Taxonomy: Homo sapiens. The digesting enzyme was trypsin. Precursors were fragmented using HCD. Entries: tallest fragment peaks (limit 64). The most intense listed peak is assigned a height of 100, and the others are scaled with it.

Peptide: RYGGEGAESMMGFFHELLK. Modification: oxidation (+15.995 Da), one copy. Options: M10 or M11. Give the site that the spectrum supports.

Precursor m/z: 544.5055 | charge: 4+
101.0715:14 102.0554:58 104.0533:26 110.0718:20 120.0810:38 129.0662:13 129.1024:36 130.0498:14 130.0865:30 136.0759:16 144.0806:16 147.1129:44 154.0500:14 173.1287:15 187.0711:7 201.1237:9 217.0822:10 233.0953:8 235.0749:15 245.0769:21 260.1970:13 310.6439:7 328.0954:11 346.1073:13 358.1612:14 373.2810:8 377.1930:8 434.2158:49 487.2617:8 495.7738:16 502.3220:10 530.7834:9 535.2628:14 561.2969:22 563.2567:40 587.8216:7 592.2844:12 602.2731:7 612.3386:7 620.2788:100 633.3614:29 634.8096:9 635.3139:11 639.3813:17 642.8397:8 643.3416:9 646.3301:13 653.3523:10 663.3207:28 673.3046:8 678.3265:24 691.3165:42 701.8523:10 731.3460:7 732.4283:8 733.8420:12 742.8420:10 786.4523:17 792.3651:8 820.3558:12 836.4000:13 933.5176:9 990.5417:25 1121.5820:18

Site = M10; peptide = RYGGEGAESM[Oxidation]MGFFHELLK. Ion evidence (y9++ at 561.2969 and y9 at 1121.5820) fits M10, not M11.

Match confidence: 98%
Identified fragments:
* 147.1129 = y1
* 260.1970 = y2
* 373.2810 = y3
* 502.3220 = y4
* 639.3813 = y5
* 786.4523 = y6
* 933.5176 = y7
* 990.5417 = y8
* 495.7738 = y8++
* 1121.5820 = y9
* 561.2969 = y9++
* 634.8096 = y10++
* 678.3265 = y11++
* 742.8420 = y12++
* 377.1930 = b3
* 434.2158 = b4
* 563.2567 = b5
* 620.2788 = b6
* 310.6439 = b6++
* 691.3165 = b7
* 820.3558 = b8
* 129.1024 = y1-H2O
* 130.0865 = y1-NH3
* 487.2617 = y8-NH3++
* 646.3301 = y11-CH4SO++
* 733.8420 = y12-H2O++
* 602.2731 = b6-H2O
* 673.3046 = b7-H2O
* 535.2628 = a5
* 592.2844 = a6
* 663.3207 = a7
* 792.3651 = a8
* 101.0715 = internal-GA-CO
* 129.0662 = internal-GA
* 187.0711 = internal-GE
* 217.0822 = internal-ES
* 235.0749 = internal-SM[Oxidation]
* 102.0554 = immonium E
* 104.0533 = immonium M
* 110.0718 = immonium H
* 120.0810 = immonium F
* 136.0759 = immonium Y
* 635.3139 = y10++ iso1